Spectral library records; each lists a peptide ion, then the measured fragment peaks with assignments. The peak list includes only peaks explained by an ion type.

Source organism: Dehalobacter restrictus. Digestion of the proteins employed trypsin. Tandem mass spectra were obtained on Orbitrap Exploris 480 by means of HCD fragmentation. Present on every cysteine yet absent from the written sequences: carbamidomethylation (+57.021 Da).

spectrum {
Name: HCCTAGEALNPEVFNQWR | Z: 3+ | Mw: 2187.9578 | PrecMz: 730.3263
mass	intensity	Annotation
110.071	103	immonium H
120.081	117	immonium F
157.134	48	internal AL-CO
159.092	58	immonium W
175.119	144	y1
185.129	41	internal AL
187.071	132	internal GE
199.108	146	internal PE-CO
200.140	79	internal LN-CO
212.103	61	internal NP
227.103	293	internal PE
228.134	126	internal LN
258.109	51	internal AGE
298.097	118	b2
326.171	117	internal PEV
361.199	77	y2
408.642	92	b7++
444.160	72	b8++
489.258	59	y3
529.264	43	y8-H2O++
538.270	293	y8++
541.163	45	b4-H2O
559.175	62	b4
603.300	204	y4
612.201	48	b5-H2O
630.212	225	b5
687.234	178	b6
750.368	524	y5
788.281	44	a7
798.264	41	b7-H2O
816.276	515	b7
849.436	531	y6
859.319	104	a8
869.303	63	b8-H2O
887.313	777	b8
960.468	97	y7-H2O
972.402	65	a9
978.478	220	y7
1000.397	223	b9
1057.525	44	y8-H2O
1058.512	73	y8-NH3
1075.532	999	y8
1114.440	231	b10
1189.576	185	y9
}
ID confidence: near certain, 99%

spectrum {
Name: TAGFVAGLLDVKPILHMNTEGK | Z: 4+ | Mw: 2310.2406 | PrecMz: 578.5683
mass	intensity	Annotation
110.071	80	immonium H
120.081	347	immonium F
129.102	415	y1-H2O
143.118	108	internal VA-CO
145.097	999	a2
147.113	35	y1
171.113	86	internal VA
173.092	424	b2
177.102	285	internal GF-CO
183.149	42	internal PI-CO
187.108	32	y2-NH3
204.134	151	y2
205.097	267	internal GF
211.144	54	internal PI
219.149	92	internal FV-CO
228.135	83	internal VAG
228.171	55	internal VK
230.114	173	b3
242.150	109	internal AGL
247.144	34	internal FV
276.135	72	internal AGF
304.166	173	internal GFV
341.218	38	internal VAGL
342.201	38	internal LLD
349.187	84	a4
375.203	39	internal AGFV
377.182	32	b4
399.223	71	internal GLLD
408.687	44	y7++
434.223	44	y4
532.291	49	y14+++
548.266	72	y5
570.294	145	y10++
588.993	64	y16+++
612.672	83	y17+++
634.344	110	y11++
679.307	129	y6
683.878	93	y12++
741.392	129	y13++
797.933	127	y14++
816.366	137	y7
882.987	170	y16++
918.506	220	y17++
929.450	73	y8
968.039	49	y18++
1121.574	44	y10-H2O
1122.566	57	y10-NH3
1139.587	539	y10
1267.682	86	y11
1481.771	29	y13
1482.787	30	y13 M+1
}
ID confidence: near certain, 99%

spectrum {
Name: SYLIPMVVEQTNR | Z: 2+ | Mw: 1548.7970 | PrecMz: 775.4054
mass	intensity	Annotation
136.076	104	immonium Y
175.119	123	y1
223.108	191	a2
251.103	527	b2
364.187	344	b3
518.267	48	y4
537.272	50	y9++
647.311	47	y5
746.379	84	y6
845.448	85	y7
976.487	57	y8
1056.519	48	y9-NH3
1073.541	999	y9
1186.630	53	y10
}
ID confidence: near certain, 99%

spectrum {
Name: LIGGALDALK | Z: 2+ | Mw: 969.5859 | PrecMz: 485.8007
mass	intensity	Annotation
129.102	152	y1-H2O
130.086	68	y1-NH3
143.118	31	internal IG-CO
147.113	150	y1
171.113	29	internal IG
186.087	40	internal GGA
199.181	923	a2
227.176	132	b2
228.134	23	internal IGG
260.198	74	y2
299.172	45	internal IGGA
300.157	42	internal ALD
331.234	112	y3
446.261	108	y4
559.346	51	y5
630.381	27	y6
687.404	58	y7
726.410	27	y8-H2O
744.425	999	y8
857.514	96	y9
}
ID confidence: near certain, 99%

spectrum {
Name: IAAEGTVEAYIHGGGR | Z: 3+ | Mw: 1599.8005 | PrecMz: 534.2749
mass	intensity	Annotation
110.071	346	immonium H
115.087	156	internal AA-CO
136.076	539	immonium Y
143.081	176	internal AA
157.133	843	a2
173.092	260	internal AE-CO
173.128	128	internal TV-CO
175.119	443	y1
185.128	919	b2
201.087	296	internal AE
201.123	147	internal TV
229.118	122	internal VE
256.166	172	b3
258.109	144	internal AEG
346.183	505	y4
415.717	126	y8++
471.234	102	y9-H2O++
480.240	156	y9++
483.242	790	y5
529.772	152	y10++
596.327	489	y6
608.807	174	y12++
759.390	603	y7
830.427	736	y8
959.469	999	y9
1058.537	340	y10
1216.607	178	y12
}
ID confidence: near certain, 99%

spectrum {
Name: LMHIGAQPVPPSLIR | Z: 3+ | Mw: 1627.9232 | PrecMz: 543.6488
mass	intensity	Annotation
110.071	98	immonium H
143.118	50	internal IG-CO
169.134	233	internal PV-CO
171.113	49	internal IG
175.119	81	y1
197.129	31	internal PV
199.181	171	internal LI-CO
201.124	53	internal SL
227.176	75	internal LI
293.190	40	y5++
298.177	23	internal PSL
341.716	157	y6++
367.687	26	b7-NH3++
376.200	77	b7++
382.191	105	b3
395.229	24	internal PPSL
424.726	44	b8++
488.320	31	y4
495.275	51	b4
508.314	25	internal PPSLI
552.297	28	b5
585.372	150	y5
623.334	110	b6
664.415	29	y6-H2O
665.398	70	y6-NH3
682.424	999	y6
723.397	33	a7
751.391	437	b7
878.545	51	y8
}
ID confidence: near certain, 99%